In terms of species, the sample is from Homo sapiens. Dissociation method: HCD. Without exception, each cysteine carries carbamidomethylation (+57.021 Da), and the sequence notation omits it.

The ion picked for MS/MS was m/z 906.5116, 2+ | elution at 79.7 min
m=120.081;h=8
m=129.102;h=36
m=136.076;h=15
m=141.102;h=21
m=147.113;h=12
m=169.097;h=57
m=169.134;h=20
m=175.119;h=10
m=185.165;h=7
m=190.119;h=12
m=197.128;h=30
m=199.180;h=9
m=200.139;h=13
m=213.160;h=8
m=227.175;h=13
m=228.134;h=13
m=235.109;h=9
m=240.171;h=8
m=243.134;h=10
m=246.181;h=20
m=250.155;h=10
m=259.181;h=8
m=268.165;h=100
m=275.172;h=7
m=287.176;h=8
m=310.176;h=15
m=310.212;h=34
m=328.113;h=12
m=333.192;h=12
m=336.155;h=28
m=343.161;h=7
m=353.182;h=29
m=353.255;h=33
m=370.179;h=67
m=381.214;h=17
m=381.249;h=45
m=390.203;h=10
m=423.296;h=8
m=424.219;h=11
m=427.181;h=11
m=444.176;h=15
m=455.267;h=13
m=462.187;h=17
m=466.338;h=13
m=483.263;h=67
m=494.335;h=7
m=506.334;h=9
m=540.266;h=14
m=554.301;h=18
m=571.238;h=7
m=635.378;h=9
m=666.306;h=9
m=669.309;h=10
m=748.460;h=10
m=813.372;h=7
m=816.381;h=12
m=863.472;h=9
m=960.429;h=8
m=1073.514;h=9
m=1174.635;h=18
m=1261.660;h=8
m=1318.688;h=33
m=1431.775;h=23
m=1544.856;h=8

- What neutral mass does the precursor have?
  Neutral mass = 2 × (m/z − 1.00728) = 1811.009 Da.

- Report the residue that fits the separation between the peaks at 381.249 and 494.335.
  The match is leucine or isoleucine (L/I): gap 113.086, residue mass 113.084.

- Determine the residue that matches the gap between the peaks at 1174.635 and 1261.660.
  The gap is 87.025, which matches serine (S), residue mass 87.032.

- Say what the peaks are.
  y2+ +KV 246.181
y4+ +FL 506.334
y5+ +E 635.378
y6+ +L 748.460
y10+ 1174.635
y11+ +S 1261.660
y12+ +G 1318.688
y13+ +L 1431.775
y14+ +I 1544.856
b2+ +AP 169.097
b3+ +V 268.165
b4+ +I 381.249
b5+ +L 494.335
b3-H2O+ 250.155
a2+ 141.102
a3+ 240.171
a4+ 353.255
a5+ 466.338
internal PVI 310.212
internal PDD 328.113
internal LEF 390.203
internal PVIL 423.296
internal PDDV 427.181
internal PDDVL 540.266
internal PDDVLE 669.309
imm(F) 120.081

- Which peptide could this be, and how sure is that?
    APVILGSPDDVLEFLKV - 99%

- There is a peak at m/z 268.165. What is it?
  The ion b3+ accounts for m/z 268.165: the first 3 residues (APV), charge 1+.

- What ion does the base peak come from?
  Ion b3+ is the peak at m/z 268.165: the first 3 residues (APV), charge 1+.

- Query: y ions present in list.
  y2, y4, y5, y6, y10, y11, y12, y13 and y14.